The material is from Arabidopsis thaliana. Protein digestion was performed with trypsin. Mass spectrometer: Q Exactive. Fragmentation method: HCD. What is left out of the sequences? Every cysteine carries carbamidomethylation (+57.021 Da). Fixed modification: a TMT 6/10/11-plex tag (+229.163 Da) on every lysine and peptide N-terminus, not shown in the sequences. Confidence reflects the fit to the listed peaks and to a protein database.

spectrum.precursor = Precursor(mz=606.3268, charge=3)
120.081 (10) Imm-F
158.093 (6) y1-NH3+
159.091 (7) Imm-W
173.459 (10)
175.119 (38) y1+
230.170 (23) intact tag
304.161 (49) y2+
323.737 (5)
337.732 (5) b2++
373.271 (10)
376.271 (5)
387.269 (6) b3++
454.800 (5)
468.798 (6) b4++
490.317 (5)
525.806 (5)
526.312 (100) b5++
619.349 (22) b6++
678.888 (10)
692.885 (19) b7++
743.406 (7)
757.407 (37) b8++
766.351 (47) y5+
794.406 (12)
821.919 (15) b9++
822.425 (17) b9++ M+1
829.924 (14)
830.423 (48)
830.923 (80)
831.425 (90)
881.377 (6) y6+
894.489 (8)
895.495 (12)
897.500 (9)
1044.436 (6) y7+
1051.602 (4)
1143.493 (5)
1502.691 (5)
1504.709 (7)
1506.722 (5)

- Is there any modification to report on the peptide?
  Nope.

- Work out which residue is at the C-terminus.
  Arginine, i.e. R.

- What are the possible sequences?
  SKVYDWFEER, 99%

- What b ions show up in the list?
  b2, b3, b4, b5, b6, b7, b8 and b9.

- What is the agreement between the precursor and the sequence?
  The mass error is +1.3 ppm, as the calculated m/z is 606.3260.

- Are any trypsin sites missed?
  The count is 1, after K2.

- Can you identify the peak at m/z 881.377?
  m/z 881.377 is identified as y6+, representing the last 6 residues (DWFEER), charge 1+.